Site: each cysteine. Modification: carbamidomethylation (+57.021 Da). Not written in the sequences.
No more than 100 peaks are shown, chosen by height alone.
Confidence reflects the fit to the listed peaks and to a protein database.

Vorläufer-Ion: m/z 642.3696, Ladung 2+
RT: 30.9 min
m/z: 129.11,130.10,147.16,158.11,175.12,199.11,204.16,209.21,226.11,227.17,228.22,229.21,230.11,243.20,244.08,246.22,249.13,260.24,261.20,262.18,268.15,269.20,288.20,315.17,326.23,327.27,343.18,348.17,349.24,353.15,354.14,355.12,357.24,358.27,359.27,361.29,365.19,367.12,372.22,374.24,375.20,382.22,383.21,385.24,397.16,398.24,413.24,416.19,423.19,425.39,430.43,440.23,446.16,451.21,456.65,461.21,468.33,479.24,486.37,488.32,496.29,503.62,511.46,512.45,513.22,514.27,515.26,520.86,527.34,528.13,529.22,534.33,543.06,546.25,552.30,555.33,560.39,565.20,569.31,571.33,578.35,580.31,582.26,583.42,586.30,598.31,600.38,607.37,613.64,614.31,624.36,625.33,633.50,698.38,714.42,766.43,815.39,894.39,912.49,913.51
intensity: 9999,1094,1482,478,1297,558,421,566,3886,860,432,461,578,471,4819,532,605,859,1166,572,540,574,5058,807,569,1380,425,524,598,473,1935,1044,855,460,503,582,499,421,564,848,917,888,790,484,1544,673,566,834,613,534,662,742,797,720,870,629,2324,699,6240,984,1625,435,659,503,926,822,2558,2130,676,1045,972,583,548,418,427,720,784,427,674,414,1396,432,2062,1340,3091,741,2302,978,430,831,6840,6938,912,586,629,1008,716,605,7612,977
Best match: GADKPTKPQTIK
How sure: firm, 99%
Modified residues: none
Molecular formula: C56H98N16O18
Monoisotopic mass: 1282.7245 Da
Precursor error: +0.1 ppm
Explained intensity: 34%
Bond coverage: 9 of 11
Source protein: Putative virion structural protein 8 (SPN3US_0081, G5DEH4)
Organism: Salmonella phage
Order not fixed by the main ion series: G1-A2, P8-Q9
Ion assignments: [(129.11, "b2 or y1-H2O"), (147.16, "y1"), (226.11, "b3-H2O"), (243.20, "y2-NH3"), (244.08, "b3"), (260.24, "y2"), (343.18, "y3-H2O"), (354.14, "b4-H2O"), (361.29, "y3"), (372.22, "b4"), (451.21, "b5-H2O"), (520.86, "y9²⁺"), (552.30, "b6-H2O"), (578.35, "y10²⁺"), (586.30, "y5"), (633.50, "parent-H2O²⁺"), (698.38, "b7"), (714.42, "y6"), (815.39, "y7"), (912.49, "y8"), (913.51, "y8 M+1")]

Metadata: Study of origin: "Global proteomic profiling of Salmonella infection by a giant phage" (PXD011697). Taxon: Salmonella phage SPN3US. Recorded for this sample: material: cells; medium: M9CA medium with glucose. Digestion of the proteins employed trypsin. Instrument = Orbitrap Fusion Lumos. Fragment tolerance: 0.5 m/z.